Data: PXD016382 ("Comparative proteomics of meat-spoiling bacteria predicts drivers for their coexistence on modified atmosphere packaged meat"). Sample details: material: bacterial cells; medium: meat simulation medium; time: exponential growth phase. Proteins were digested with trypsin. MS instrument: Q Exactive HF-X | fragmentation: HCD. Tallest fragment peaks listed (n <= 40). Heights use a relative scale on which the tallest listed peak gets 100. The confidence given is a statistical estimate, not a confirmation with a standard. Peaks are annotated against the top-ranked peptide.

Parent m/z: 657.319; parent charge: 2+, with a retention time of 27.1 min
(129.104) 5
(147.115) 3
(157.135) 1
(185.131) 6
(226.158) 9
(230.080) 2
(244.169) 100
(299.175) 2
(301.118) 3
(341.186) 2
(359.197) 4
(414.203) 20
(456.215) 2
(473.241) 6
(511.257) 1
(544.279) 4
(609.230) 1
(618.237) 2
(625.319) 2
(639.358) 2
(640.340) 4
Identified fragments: no assignments
Peptide call: unassigned
Neutral mass: 1312.623 Da